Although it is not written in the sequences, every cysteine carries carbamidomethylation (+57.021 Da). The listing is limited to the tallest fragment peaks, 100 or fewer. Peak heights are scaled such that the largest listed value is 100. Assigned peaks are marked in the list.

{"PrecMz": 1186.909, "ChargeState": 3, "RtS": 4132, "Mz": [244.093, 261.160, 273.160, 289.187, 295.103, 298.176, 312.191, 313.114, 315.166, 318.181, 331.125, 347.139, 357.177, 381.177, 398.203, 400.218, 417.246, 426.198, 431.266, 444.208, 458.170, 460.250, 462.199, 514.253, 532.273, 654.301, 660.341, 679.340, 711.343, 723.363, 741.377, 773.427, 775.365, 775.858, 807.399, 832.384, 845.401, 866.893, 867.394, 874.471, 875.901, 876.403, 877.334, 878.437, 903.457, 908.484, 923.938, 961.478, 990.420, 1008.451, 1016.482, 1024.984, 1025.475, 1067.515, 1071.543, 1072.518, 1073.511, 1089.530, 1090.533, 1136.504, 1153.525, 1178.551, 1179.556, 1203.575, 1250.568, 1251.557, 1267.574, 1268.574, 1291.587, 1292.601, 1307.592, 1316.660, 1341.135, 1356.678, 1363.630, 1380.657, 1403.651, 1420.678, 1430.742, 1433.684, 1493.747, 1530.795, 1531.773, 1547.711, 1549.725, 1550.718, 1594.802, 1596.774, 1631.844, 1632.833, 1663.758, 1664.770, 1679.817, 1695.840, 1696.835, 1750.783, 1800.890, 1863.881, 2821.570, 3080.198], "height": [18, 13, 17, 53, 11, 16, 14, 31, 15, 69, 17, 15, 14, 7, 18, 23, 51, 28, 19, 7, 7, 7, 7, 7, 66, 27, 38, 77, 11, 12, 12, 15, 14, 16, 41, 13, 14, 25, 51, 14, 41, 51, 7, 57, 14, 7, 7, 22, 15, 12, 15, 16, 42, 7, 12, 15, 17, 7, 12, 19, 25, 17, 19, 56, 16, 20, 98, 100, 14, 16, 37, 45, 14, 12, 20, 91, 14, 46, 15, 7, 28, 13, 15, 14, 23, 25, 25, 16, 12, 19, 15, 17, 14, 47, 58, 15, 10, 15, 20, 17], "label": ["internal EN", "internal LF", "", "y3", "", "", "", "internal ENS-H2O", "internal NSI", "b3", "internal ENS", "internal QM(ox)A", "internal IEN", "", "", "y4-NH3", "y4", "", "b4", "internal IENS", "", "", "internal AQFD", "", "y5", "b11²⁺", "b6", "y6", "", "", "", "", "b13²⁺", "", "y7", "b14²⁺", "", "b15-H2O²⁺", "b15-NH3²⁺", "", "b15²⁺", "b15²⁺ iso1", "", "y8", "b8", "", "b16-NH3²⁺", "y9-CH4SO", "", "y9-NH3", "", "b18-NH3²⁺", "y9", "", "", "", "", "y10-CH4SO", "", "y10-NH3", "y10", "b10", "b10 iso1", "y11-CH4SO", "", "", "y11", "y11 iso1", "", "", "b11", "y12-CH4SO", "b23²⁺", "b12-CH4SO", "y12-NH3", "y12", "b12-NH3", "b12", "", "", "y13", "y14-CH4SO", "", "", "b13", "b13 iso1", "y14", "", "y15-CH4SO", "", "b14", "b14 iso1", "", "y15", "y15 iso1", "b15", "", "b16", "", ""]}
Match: GLFLNDKDM(ox)QEIENSITTLLNQM(ox)AQFDQAAK
Certainty: very strong
Not ruled out: n/a
Matched intensity: 78%; Bonds covered: 23 of 30; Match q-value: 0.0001; Neutral mass: 3557.705 Da; Order taken from the database: G1-F3, N5-D6, K7-D8, M9-Q10, A29-K31

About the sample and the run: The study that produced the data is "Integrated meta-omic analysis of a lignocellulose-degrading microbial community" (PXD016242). Digestion of the proteins employed trypsin. Setup: Q Exactive, HCD.